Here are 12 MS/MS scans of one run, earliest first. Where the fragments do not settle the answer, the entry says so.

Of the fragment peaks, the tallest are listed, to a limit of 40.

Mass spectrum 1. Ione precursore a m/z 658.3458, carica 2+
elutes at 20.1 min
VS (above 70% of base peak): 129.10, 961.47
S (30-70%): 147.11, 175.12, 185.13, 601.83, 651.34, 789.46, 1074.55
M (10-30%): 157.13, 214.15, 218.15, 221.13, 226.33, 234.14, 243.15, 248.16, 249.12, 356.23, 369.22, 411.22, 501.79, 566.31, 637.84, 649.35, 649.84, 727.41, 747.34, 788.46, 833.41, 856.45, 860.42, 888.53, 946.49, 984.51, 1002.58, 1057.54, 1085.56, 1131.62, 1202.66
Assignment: QIQAEKEAAEAK
Posterior probability: 0.90
Elemental formula: C55H94N16O21; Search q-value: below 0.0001; Organism: Rattus norvegicus; Order taken from the database: Q1-I2, A4-E10
Labelled peaks: y1-H2O (129.10), y1 (147.11), a2 (214.15), y2 (218.15), parent-H2O 2+ (649.35), parent-NH3 2+ (649.84), y9 (946.49), y10 (1074.55)

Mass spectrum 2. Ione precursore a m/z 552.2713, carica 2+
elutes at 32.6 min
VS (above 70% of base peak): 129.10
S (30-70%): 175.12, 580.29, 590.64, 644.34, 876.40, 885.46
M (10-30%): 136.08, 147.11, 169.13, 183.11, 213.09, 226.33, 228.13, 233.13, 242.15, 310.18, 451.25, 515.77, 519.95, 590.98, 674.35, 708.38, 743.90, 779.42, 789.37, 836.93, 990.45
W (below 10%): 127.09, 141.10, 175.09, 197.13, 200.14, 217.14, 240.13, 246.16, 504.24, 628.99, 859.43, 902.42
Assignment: LNSDGLEEAR
Posterior probability: 0.99
Elemental formula: C44H74N14O19; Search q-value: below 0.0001; Organism: Rattus norvegicus; Order taken from the database: G5-L6
Labelled peaks: y1 (175.12), a2 (200.14), b2 (228.13), y2 (246.16), y4 (504.24), y6 (674.35), y7 (789.37), y8 (876.40), y9 (990.45)

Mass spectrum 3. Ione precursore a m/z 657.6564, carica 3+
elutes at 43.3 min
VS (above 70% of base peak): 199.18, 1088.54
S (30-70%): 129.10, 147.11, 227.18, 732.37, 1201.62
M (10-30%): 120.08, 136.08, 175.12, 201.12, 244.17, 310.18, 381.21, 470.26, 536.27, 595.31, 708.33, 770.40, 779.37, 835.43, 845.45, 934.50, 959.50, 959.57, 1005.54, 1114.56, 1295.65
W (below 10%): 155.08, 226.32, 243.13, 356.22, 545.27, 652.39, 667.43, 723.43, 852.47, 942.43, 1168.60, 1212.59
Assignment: DLDEKDTAAELDKGPEPK
Posterior probability: 0.60
Labelled peaks: y1-H2O (129.10), y1 (147.11), a2 (201.12), y2 (244.17), y4 (470.26), y7 (770.40)
Probably mixed in: IIENLHDVAYK (2+, m/z 657.86): b2 (227.18), y2 (310.18), b3 (356.22), y3 (381.21), y5 (595.31), y6 (732.37), b7 (835.43), y7 (845.45), b8 (934.50), y8 (959.50), b9 (1005.54), y9 (1088.54), b10 (1168.60), y10 (1201.62)

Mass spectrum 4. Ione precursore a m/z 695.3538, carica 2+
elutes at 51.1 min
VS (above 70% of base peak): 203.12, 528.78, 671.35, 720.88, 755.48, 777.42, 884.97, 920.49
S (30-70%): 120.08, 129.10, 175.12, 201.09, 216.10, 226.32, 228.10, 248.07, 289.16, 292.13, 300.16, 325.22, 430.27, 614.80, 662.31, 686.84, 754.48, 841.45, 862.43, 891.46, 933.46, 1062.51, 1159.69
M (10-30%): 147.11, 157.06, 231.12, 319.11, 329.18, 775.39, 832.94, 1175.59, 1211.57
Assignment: AEVAQPGGDTIFGK
Posterior probability: 0.90
Elemental formula: C61H96N16O21; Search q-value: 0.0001; Organism: Rattus norvegicus; Order taken from the database: A1-E2, A4-Q5, P6-G13
Labelled peaks: imm(F) (120.08), y1-H2O (129.10), y1 (147.11), b2 (201.09), b3 (300.16), parent-NH3 2+ (686.84), y9 (891.46)

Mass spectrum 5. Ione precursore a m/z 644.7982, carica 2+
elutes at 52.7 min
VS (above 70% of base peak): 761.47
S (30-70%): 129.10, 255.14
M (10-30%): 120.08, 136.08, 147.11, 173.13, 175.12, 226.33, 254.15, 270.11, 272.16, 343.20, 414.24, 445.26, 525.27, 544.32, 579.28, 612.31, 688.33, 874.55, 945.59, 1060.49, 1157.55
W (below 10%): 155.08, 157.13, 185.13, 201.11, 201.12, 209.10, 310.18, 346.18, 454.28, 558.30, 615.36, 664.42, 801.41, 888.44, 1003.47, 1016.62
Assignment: MPGDSLYSQYK
Posterior probability: 0.99
Elemental formula: C57H85N13O19S; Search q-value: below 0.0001; Order taken from the database: S8-Q9
Labelled peaks: y1-H2O (129.10), imm(Y) (136.08), y1 (147.11), a2 (201.11), int. PGD (270.11), y2 (310.18), y4 (525.27), y10 2+ (579.28), y5 (688.33), y6 (801.41), y7 (888.44), y8 (1003.47), y9 (1060.49), y10 (1157.55)
Probably mixed in: ASLAALPPLHVAK (2+, m/z 644.39): b3 (272.16), b4 (343.20), b5 (414.24), y4 (454.28), y6 (664.42), y7 (761.47), y8 (874.55), y9 (945.59), y10 (1016.62)

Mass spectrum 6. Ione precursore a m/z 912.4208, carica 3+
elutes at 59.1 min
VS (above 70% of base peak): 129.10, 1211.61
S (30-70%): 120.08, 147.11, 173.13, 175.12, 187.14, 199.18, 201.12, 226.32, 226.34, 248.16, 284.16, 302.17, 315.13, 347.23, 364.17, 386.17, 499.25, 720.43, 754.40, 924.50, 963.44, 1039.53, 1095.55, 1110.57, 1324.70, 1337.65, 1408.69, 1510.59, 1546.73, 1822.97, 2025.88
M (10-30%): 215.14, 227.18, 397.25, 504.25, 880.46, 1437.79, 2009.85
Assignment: FSFLSKPVDENHQQDGDDDSLVSR
Posterior probability: 0.60
Labelled peaks: imm(F) (120.08), y1 (175.12), b3-H2O (364.17), y9 (963.44), y18 (2025.88)
Probably mixed in: SITIANQTNC[+57.0215]PLYVTK (2+, m/z 911.97): y1 (147.11), b2 (201.12), y2 (248.16), b3 (302.17), y3 (347.23), y6 (720.43), y7 (880.46), y9 (1095.55), y11 (1337.65), y12 (1408.69)

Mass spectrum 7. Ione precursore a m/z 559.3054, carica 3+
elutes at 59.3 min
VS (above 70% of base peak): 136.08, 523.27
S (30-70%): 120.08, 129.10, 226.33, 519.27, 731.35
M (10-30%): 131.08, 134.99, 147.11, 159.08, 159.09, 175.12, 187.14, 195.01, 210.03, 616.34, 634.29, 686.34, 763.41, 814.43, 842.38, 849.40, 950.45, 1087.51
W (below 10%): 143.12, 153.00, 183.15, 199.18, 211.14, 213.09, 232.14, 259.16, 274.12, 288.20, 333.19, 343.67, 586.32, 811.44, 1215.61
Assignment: SKLQEIDVFNNQLK
Posterior probability: 0.90
Elemental formula: C74H122N20O24; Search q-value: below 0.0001; Organism: Rattus norvegicus; Order taken from the database: S1-E5, I6-D7, N10-L13
Labelled peaks: imm(F) (120.08), y1-H2O (129.10), y1 (147.11), b5 (586.32), y5 (616.34), y6 (763.41), b7 (814.43)
Probably mixed in: ASDWKLDQPDWTGR (3+, m/z 558.93): b2 (159.08), y1 (175.12), y2 (232.14), y3 (333.19), y4 (519.27), y5 (634.29), y6 (731.35), y9 (1087.51), y10 (1215.61)

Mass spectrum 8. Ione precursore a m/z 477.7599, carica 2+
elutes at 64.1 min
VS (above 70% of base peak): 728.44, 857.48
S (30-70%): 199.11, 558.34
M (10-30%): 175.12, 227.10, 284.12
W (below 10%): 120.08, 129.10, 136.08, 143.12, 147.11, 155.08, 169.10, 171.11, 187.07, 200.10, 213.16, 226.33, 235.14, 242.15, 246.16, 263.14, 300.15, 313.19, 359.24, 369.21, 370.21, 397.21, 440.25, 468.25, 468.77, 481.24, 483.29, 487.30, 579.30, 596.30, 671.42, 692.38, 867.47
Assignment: YVIPGMFK
Posterior probability: 0.90
Elemental formula: C47H71N9O10S; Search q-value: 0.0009; Organism: Rattus norvegicus; Order taken from the database: Y1-V2, P4-F7
Labelled peaks: imm(F) (120.08), y1-H2O (129.10), imm(Y) (136.08), y1 (147.11), a2 (235.14), b2 (263.14), y5 (579.30), y6 (692.38)

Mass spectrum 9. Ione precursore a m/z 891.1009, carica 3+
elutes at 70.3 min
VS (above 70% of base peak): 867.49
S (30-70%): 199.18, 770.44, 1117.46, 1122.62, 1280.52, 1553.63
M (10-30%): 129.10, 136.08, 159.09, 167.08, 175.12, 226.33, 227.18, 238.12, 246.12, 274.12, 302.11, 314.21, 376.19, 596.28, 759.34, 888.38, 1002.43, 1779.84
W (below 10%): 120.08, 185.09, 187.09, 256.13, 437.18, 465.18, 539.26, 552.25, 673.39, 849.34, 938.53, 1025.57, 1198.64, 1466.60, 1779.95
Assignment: WDYPEGTPSGGSTTLPSAPPPASTGLK
Posterior probability: 0.90
Elemental formula: C119H179N29O41; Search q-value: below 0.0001; Organism: Rattus norvegicus; Order taken from the database: W1-D2, P4-T7, P8-L15, P21-K27
Labelled peaks: y1-H2O (129.10), imm(Y) (136.08), imm(W) (159.09), int. GTP-H2O (238.12), int. GTP (256.13), a2 (274.12), b2 (302.11), a3 (437.18), b3 (465.18), y7 (673.39), y8 (770.44), b7 (849.34), y9 (867.49), y10 (938.53), y11 (1025.57), y12 (1122.62)
Probably mixed in: LISWYDNEYGYSNR (2+, m/z 890.40): y1 (175.12), b2 (227.18), b3 (314.21), y3 (376.19), y4 (539.26), y5 (596.28), y6 (759.34), y7 (888.38), y8 (1002.43), y9 (1117.46), y10 (1280.52), y11 (1466.60), y12 (1553.63)

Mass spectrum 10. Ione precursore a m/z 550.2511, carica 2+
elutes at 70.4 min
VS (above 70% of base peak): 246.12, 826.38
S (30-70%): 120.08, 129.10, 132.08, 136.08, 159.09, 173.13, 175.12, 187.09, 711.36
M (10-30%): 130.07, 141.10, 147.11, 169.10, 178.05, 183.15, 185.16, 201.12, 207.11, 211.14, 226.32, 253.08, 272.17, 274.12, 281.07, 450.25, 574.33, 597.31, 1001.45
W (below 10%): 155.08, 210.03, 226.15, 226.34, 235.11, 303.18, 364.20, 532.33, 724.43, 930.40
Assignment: SWDNFFQR
Posterior probability: 0.99
Elemental formula: C51H66N14O14; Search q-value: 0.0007; Organism: Rattus norvegicus; Order taken from the database: S1-W2
Labelled peaks: imm(F) (120.08), imm(W) (159.09), y1 (175.12), a2 (246.12), b2 (274.12), y2 (303.18), y3 (450.25), y4 (597.31), y5 (711.36), y6 (826.38)

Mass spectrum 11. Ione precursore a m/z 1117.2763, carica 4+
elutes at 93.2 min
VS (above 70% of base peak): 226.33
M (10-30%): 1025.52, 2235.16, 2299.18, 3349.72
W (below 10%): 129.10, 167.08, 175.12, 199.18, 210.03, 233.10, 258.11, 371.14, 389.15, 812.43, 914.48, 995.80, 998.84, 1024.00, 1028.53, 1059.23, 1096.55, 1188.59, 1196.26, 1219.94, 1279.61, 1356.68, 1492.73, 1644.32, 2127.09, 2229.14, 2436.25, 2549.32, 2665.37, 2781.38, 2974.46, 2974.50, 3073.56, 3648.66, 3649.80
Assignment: EMQENDASM[+15.9949]QNVVFDYLHATAFQGTPLAQAVEGPSENVRR
Posterior probability: 0.90
Elemental formula: C190H293N55O66S2; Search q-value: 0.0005; Organism: Rattus norvegicus; Order taken from the database: E1-Q3, E4-V12, F14-D15, A19-T20, F22-E32, G33-R39
Labelled peaks: y1 (175.12), a2 (233.10), b3-H2O (371.14), b3 (389.15), y8 (914.48), y9-H2O (1025.52), y19 2+ (1028.53), y25 2+ (1356.68), y20 (2127.09), y22 (2299.18), y23 (2436.25), y24 (2549.32), y27 (2974.50), y28 (3073.56)

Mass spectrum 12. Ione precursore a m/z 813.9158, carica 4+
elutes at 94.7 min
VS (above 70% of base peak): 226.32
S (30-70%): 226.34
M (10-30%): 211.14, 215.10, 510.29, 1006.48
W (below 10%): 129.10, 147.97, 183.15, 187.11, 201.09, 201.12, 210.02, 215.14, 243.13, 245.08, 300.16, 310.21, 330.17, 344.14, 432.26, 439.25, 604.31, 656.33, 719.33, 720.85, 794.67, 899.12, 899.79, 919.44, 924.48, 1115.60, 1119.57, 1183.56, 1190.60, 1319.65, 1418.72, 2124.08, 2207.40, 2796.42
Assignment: VDELTTDLEILKAEIEEKGSDGAASSYQLK
Posterior probability: 0.90
Elemental formula: C140H230N34O54; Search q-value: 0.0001; Order taken from the database: V1-D2, T6-I10, L11-E16, G19-D21, G22-K30
Labelled peaks: y1-H2O (129.10), a2 (187.11), b2 (215.10), b3 (344.14), y13 2+ (656.33), y14 2+ (720.85), y25 3+ (899.12), y9 (924.48), y12 (1183.56), y20 (2124.08), y26 (2796.42)

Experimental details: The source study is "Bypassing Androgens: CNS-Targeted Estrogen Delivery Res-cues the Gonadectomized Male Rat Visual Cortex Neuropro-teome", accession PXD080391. The sample originates from Rattus norvegicus. Conditions of this sample: strain: Brown Norway; material: visual cortex. Enzyme: trypsin. Instrument = Orbitrap Exploris 480.